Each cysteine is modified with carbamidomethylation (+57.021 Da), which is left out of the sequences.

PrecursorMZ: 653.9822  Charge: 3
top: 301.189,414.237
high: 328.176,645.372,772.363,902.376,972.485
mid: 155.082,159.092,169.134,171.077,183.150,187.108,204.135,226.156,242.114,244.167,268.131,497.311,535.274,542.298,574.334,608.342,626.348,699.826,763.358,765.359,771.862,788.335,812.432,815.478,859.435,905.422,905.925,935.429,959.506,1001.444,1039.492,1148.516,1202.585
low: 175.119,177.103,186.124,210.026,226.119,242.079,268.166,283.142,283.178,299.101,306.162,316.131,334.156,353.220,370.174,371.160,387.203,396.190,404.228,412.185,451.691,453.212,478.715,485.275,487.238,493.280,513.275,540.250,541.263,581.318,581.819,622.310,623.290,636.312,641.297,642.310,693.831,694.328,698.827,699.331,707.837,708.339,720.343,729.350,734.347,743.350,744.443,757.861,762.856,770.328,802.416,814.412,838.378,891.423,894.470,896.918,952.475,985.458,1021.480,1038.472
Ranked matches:
1. DVTHSTM[Oxidation]NVFWEPVPGK	very strong, 99%
Molecular formula: C88H130N22O27S
Calculated monoisotopic mass: 1958.9196 Da
Precursor error: +2.6 ppm
Matched intensity: 29%
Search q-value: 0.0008
Taxon: Homo sapiens
Neutral mass: 1958.925 Da
Residues the ladder does not order: D1-H4, P13-V14, G16-K17
Fragment ions: [(301.189, "y3"), (902.376, "b8"), (497.311, "y5"), (812.432, "y7"), (959.506, "y8"), (1001.444, "b9"), (159.092, "W immonium"), (788.335, "b7"), (626.348, "y6"), (187.108, "a2"), (1148.516, "b10"), (204.135, "y2"), (608.342, "y6-H2O"), (623.290, "b6-H2O"), (641.297, "b6"), (283.178, "y3-H2O"), (770.328, "b7-H2O"), (453.212, "b4"), (451.691, "b8²⁺"), (186.124, "y2-H2O"), (838.378, "b8-CH4SO"), (540.250, "b5")]

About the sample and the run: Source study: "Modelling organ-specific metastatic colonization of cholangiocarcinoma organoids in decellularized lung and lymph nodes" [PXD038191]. Sample from Homo sapiens. Sample details: material: decellularized lung tissue. The enzyme used for digestion was trypsin. The mass spectrometer used was Orbitrap Fusion Lumos, with HCD as the fragmentation method.